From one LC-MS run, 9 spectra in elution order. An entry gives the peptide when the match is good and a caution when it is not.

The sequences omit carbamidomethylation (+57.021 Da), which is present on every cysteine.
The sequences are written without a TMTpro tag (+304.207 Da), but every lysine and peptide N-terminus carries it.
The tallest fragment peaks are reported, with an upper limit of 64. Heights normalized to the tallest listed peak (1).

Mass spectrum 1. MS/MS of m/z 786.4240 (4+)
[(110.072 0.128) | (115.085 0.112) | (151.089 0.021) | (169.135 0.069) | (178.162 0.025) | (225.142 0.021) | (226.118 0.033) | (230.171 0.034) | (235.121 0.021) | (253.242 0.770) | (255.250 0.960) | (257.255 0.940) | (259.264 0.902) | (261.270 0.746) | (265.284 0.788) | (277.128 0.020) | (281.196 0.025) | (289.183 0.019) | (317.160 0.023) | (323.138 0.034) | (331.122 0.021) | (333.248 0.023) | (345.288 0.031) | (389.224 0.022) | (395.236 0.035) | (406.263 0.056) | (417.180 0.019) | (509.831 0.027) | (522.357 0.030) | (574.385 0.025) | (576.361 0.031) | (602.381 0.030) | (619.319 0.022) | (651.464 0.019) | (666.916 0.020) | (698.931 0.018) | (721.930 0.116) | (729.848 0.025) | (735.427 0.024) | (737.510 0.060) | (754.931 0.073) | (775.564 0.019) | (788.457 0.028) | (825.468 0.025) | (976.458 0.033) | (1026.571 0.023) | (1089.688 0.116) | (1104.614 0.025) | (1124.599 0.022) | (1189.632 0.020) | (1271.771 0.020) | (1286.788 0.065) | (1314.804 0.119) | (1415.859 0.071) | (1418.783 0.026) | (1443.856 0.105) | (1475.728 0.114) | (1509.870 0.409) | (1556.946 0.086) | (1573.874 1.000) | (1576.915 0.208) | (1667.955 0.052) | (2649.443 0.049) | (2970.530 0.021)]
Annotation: {"110.072": "immonium H", "509.831": "b4++", "721.930": "b8++", "729.848": "y13-NH3++", "737.510": "b1", "976.458": "y8", "1089.688": "b5", "1314.804": "b7", "1475.728": "y13", "1667.955": "b10"}
Call: KPPSAPQQPQPPAPHPQQQHPQN [0.70]; or none of these [0.30]
Precursor neutral mass: 3141.667 Da

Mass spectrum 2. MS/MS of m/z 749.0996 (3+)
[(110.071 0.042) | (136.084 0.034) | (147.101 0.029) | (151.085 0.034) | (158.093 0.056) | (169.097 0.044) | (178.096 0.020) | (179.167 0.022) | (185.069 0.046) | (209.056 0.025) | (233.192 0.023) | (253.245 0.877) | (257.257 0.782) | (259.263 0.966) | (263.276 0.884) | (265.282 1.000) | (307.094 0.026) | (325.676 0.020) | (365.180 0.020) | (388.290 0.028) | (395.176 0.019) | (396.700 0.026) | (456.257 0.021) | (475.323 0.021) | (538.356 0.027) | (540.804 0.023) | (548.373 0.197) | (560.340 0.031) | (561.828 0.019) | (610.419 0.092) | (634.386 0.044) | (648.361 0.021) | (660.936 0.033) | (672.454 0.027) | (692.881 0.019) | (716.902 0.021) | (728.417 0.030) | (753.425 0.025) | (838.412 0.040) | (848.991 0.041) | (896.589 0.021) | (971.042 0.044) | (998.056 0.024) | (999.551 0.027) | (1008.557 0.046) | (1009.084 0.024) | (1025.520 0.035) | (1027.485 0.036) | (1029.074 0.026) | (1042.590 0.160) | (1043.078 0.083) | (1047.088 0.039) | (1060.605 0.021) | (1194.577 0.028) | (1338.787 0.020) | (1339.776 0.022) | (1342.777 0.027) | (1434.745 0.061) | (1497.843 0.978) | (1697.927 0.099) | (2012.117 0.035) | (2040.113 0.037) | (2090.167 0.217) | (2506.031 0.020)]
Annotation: {"548.373": "y2", "660.936": "y7++", "838.412": "b5", "1194.577": "b9", "1697.927": "b11"}
Call: TEN(+0.98)STSTPAAKPK [0.30]; or none of these [0.70]
Precursor neutral mass: 2244.277 Da

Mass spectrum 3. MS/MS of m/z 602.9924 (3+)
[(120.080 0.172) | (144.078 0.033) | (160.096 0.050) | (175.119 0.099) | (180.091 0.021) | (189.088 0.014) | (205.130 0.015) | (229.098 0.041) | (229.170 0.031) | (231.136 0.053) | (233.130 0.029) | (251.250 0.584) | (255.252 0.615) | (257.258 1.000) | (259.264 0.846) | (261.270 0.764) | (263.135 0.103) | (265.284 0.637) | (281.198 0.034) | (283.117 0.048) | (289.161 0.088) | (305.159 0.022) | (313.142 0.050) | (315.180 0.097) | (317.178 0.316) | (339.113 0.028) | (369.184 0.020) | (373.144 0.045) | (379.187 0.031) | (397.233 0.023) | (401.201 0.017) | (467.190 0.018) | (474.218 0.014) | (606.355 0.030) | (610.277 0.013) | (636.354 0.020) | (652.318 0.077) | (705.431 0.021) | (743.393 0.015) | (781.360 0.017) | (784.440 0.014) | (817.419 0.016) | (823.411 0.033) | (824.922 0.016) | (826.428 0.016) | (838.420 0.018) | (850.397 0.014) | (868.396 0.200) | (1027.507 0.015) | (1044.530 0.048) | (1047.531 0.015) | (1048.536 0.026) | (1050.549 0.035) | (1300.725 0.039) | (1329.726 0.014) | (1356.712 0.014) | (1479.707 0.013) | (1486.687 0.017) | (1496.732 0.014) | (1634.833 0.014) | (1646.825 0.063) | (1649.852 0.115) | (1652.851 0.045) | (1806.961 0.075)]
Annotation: {"120.080": "immonium F", "175.119": "y1", "305.159": "y2-NH3", "652.318": "y5", "743.393": "b8++", "781.360": "y6", "868.396": "y7", "1806.961": "precursor"}
Call: SKDSEGSWFR [0.85]; or none of these [0.15]
Chemical formula: C68[13C]14H125N17[15N]4O24
Calculated mass: 1805.9557 Da
Explained intensity: 10%
Backbone bonds with an ion: 5 of 9
Protein: Nipsnap homolog 1 (Nipsnap1, A0A8C2M428)
Position in protein: 36-45
Precursor neutral mass: 1805.955 Da
Order not shown by the fragments: S1-D3, G6-W8

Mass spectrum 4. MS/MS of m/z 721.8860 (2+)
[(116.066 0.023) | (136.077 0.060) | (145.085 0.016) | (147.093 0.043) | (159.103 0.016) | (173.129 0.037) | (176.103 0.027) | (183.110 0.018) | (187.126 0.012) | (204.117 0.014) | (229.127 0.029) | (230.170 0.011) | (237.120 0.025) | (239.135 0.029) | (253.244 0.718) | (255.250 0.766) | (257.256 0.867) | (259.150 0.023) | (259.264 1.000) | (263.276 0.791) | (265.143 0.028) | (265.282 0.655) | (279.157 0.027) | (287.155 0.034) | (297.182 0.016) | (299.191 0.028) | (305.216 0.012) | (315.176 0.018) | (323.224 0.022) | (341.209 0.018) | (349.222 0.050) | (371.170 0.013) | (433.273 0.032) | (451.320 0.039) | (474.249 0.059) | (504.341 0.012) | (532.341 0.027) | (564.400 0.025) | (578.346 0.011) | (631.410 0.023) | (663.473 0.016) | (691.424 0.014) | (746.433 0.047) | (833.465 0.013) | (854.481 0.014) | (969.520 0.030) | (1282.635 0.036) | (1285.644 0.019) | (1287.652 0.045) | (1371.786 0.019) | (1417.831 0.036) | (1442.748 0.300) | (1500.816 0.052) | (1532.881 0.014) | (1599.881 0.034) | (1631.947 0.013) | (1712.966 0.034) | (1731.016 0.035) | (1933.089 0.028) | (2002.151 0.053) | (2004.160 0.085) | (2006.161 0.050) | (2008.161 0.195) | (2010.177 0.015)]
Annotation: {"136.077": "immonium Y", "305.216": "cleaved tag", "474.249": "y4", "578.346": "b3", "691.424": "b4", "969.520": "b6"}
Call: VSSLYDAMPR [0.40]; or none of these [0.60]
Precursor neutral mass: 1441.757 Da

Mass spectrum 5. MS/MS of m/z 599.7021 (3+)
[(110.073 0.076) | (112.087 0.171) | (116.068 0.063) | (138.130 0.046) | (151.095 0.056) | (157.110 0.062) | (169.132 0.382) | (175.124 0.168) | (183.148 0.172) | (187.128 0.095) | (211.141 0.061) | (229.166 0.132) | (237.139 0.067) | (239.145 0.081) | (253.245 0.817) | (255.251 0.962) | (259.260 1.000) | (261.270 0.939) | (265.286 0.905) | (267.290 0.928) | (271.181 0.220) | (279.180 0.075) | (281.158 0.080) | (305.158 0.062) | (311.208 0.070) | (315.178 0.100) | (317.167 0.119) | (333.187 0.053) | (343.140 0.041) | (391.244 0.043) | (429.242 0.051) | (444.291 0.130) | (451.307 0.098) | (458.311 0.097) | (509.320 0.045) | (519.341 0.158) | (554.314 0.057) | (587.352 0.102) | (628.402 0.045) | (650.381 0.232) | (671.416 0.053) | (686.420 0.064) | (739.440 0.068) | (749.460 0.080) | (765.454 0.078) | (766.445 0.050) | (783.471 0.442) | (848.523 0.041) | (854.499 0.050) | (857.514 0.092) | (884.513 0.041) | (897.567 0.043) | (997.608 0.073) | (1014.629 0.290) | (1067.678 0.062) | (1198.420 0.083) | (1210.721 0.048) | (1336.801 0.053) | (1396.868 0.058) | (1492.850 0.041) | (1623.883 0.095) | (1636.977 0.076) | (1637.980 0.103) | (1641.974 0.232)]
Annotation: {"112.087": "immonium R-NH3", "157.110": "y1-H2O", "271.181": "y2-NH3", "458.311": "y4", "587.352": "y5", "686.420": "y6", "766.445": "y7-NH3", "783.471": "y7", "884.513": "b5-NH3", "997.608": "y9", "1014.629": "b6", "1336.801": "y12"}
Call: RPLETLPVEGLIR [0.90]
Chemical formula: C75[13C]7H142N20[15N]2O22
Calculated mass: 1796.0845 Da
Explained intensity: 15%
Backbone bonds with an ion: 6 of 12
Precursor neutral mass: 1796.084 Da
Order not shown by the fragments: P2-E4, T5-L6, G10-R13

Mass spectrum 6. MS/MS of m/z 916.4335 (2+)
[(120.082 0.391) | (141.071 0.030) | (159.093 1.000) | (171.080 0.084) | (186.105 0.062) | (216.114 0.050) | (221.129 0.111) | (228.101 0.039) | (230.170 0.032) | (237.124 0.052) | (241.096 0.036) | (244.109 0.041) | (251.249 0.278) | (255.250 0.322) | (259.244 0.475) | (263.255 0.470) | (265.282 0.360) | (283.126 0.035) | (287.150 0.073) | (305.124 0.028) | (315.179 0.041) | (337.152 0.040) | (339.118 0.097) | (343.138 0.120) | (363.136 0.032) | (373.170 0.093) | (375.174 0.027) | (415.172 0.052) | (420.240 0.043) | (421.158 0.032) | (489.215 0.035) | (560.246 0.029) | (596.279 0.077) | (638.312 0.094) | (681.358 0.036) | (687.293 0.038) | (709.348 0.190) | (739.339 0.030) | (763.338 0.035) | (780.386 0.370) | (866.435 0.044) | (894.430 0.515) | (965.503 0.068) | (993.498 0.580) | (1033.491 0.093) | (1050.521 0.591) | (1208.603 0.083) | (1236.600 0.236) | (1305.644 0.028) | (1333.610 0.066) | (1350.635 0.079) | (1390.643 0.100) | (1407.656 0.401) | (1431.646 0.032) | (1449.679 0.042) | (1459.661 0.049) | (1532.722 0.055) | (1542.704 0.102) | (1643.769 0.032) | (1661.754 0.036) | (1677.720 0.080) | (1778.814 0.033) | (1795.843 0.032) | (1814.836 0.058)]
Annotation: {"120.082": "immonium F", "159.093": "immonium W", "216.114": "int GW-CO", "237.124": "y2", "244.109": "int GW", "415.172": "int GWNG", "420.240": "b1", "638.312": "b3", "681.358": "a4", "709.348": "b4", "780.386": "b5", "866.435": "a6", "894.430": "b6", "965.503": "a7", "993.498": "b7", "1033.491": "b8-NH3", "1050.521": "b8", "1208.603": "a9", "1236.600": "b9", "1333.610": "b10-NH3", "1350.635": "b10", "1390.643": "b11-NH3", "1407.656": "b11"}
Call: DMSAANVGWNGSTFA [0.99]
Chemical formula: C73[13C]7H119N19[15N]2O26S
Calculated mass: 1830.8531 Da
Explained intensity: 58%
Backbone bonds with an ion: 11 of 14
Protein: Macrophage migration inhibitory factor (Mif, G3HY08)
Position in protein: 101-115
Precursor neutral mass: 1830.852 Da
Order not shown by the fragments: M2-S3, S12-T13, F14-A15

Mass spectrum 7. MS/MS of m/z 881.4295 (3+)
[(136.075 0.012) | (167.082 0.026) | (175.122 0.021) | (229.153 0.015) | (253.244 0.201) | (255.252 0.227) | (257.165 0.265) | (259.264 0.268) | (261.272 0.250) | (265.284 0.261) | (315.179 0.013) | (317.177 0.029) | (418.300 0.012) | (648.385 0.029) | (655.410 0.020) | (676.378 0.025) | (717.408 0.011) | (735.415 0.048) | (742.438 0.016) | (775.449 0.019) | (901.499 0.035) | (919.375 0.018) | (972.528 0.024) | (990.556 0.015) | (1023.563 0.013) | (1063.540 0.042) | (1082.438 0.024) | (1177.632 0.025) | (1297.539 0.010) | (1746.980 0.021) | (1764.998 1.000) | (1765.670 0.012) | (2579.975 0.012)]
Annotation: {"136.075": "immonium Y", "175.122": "y1", "418.300": "b1", "648.385": "b3", "717.408": "b4-H2O", "735.415": "b4", "919.375": "y8-NH3", "1063.540": "b7", "1082.438": "y9-NH3"}
Call: LTESPCALVAS(-18.01)QYGWSGNMER [0.35]; or none of these [0.65]
Precursor neutral mass: 2641.267 Da

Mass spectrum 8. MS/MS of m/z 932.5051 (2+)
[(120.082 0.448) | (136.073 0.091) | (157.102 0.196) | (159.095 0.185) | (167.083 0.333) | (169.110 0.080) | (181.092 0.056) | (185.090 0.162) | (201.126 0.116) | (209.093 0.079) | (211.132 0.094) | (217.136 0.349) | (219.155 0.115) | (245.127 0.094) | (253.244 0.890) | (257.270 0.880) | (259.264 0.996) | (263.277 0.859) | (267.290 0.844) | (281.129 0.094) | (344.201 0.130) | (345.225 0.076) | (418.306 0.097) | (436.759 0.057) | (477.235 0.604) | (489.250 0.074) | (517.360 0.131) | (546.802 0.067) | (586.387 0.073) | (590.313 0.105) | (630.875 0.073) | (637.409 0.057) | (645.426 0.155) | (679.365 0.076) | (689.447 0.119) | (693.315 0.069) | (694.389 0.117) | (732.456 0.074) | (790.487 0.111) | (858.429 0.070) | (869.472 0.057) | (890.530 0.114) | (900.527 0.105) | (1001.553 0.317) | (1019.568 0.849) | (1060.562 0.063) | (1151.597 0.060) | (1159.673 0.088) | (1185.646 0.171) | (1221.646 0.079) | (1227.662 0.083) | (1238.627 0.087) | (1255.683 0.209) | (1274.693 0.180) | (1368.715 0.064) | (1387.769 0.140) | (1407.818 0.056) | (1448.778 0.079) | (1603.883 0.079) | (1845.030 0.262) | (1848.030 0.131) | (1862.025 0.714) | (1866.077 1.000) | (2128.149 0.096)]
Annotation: {"120.082": "immonium F", "418.306": "b1", "477.235": "y4", "517.360": "b2", "590.313": "y5", "645.426": "b3", "732.456": "b4", "890.530": "b6", "1001.553": "b7-H2O", "1019.568": "b7", "1185.646": "b9-H2O", "1274.693": "b10", "1387.769": "b11"}
Call: LVQSGTEPSALPFVD [0.99]
Chemical formula: C78[13C]7H135N17[15N]2O27
Calculated mass: 1862.9950 Da
Explained intensity: 24%
Backbone bonds with an ion: 8 of 14
Precursor neutral mass: 1862.996 Da
Order not shown by the fragments: G5-T6, P8-A10, P12-D15

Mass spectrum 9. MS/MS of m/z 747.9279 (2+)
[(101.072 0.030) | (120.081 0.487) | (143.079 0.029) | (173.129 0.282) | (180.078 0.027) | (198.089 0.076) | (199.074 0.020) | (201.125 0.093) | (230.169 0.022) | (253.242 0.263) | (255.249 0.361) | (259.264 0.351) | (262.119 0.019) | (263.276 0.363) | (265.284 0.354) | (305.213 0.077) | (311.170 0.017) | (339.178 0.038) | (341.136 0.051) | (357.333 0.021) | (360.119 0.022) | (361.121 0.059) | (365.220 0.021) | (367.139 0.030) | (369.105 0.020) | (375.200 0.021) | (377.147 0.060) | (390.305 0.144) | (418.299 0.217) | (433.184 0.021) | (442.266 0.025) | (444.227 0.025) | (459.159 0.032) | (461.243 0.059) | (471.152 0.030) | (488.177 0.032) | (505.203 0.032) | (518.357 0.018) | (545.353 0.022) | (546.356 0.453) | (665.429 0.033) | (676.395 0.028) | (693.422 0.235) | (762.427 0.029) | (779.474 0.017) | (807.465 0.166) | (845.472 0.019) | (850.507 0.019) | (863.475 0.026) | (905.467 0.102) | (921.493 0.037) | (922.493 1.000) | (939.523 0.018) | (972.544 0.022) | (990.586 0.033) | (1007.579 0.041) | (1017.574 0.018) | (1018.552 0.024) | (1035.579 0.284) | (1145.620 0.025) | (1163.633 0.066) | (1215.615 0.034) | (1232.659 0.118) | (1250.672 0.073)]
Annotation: {"101.072": "immonium Q", "120.081": "immonium F", "173.129": "int SL-CO", "201.125": "int SL", "262.119": "int FN", "305.213": "cleaved tag", "377.147": "int FND", "390.305": "a1", "418.299": "b1", "442.266": "y4-H2O", "505.203": "int QFND", "518.357": "a2", "546.356": "b2", "665.429": "a3", "676.395": "b3-NH3", "693.422": "b3", "779.474": "a4", "807.465": "b4", "905.467": "b5-NH3", "922.493": "b5", "1007.579": "a6", "1017.574": "b6-H2O", "1018.552": "b6-NH3", "1035.579": "b6", "1145.620": "b7-H2O", "1163.633": "b7", "1232.659": "b8-H2O", "1250.672": "b8"}
Call: IQFNDLQSLL [0.99]
Chemical formula: C62[13C]7H112N14[15N]2O20
Calculated mass: 1493.8414 Da
Explained intensity: 61%
Backbone bonds with an ion: 8 of 9
Precursor neutral mass: 1493.841 Da
Order not shown by the fragments: none

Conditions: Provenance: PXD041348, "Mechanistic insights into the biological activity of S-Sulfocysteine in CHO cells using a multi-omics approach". Sample source (organism): Cricetulus griseus. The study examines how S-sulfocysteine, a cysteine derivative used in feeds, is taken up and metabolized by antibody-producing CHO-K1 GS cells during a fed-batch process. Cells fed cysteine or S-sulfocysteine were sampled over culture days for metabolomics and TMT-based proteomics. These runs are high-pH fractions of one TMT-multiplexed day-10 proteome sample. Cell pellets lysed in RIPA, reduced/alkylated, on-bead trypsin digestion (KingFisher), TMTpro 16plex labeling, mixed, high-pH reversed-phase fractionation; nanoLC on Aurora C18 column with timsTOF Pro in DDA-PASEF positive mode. Sample details: run type: fraction series; strain: CHO-K1 GS; material: cells; extract: tryptic peptides, high pH reversed-phase fraction; fraction: fraction 3. Proteins were digested with trypsin. Measurements were performed with timsTOF Pro as the instrument.